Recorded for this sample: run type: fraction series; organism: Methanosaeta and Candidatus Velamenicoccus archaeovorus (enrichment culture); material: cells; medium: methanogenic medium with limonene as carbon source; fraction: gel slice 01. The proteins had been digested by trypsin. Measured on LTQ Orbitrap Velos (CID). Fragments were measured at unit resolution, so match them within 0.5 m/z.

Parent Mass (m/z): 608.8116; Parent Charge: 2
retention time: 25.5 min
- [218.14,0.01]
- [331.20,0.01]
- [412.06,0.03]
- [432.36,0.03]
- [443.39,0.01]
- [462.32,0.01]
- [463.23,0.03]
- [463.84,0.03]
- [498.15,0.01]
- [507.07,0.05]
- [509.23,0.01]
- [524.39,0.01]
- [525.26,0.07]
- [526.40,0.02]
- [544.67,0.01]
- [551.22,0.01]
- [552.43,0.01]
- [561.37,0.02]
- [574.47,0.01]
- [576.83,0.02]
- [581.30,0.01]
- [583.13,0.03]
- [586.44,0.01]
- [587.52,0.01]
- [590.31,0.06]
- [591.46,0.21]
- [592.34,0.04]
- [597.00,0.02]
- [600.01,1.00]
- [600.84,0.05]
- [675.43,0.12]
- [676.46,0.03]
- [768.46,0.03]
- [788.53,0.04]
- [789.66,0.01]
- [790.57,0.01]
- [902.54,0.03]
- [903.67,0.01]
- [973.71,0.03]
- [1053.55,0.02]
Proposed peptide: QDANLNETLAK (confident, 99%)
Mods: none
Formula: C50H85N15O20
Share of listed intensity explained: 67%
Cleavages seen: 6 of 10
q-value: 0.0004
Peak identities: b4-NH3 at 412.06, y4 at 432.36, b5-NH3 at 525.26, b5-NH3+i at 526.40, y5 at 561.37, precursor-H2O²⁺ at 600.01, y6 at 675.43, y6+i at 676.46, b7-NH3 at 768.46, y7 at 788.53, y7+i at 789.66, y8 at 902.54, y8+i at 903.67, y9 at 973.71